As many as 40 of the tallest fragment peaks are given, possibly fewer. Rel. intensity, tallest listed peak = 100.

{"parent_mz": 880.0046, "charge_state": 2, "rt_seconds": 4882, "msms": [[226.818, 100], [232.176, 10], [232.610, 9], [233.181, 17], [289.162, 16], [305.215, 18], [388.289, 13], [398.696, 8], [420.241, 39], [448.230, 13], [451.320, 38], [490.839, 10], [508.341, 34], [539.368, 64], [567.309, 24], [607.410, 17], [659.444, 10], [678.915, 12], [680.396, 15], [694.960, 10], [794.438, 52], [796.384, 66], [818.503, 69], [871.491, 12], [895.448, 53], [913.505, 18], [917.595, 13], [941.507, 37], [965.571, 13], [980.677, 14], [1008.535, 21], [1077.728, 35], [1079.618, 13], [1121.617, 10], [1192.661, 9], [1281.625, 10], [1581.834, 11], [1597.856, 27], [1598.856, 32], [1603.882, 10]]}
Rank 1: [+304.2071]-DFINFPNVGK[+304.2071]
Reliability: 99%
Runners-up: n/a
PTMs: a TMTpro tag on the N-terminus and a TMTpro tag on K10 | Formula: C70[13C]14H129N15[15N]4O21 | Calculated mass: 1757.9962 Da | Share of listed intensity explained: 40% | Precursor neutral mass: 1757.995 Da | Order not shown by the fragments: P6-N7
Assignments: 451.320 [y1], 508.341 [y2], 607.410 [y3], 818.503 [y5], 965.571 [y6], 1079.618 [y7], 420.241 [b1], 567.309 [b2], 680.396 [b3], 794.438 [b4], 941.507 [b5], 913.505 [a5], 871.491 [prec-NH3++], 305.215 [tag ion]
Another precursor seems to contribute: [+304.2071]-SGTMDVILAGGTENMSQMPTLPPK[+304.2071]K[+304.2071] (4+, m/z 879.73): 796.384 [b5], 895.448 [b6], 980.677 [y3], 1008.535 [b7], 1077.728 [y4], 1121.617 [b8], 1192.661 [b9]

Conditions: Enzymatic digestion was performed using trypsin. The data come from Orbitrap Fusion Lumos.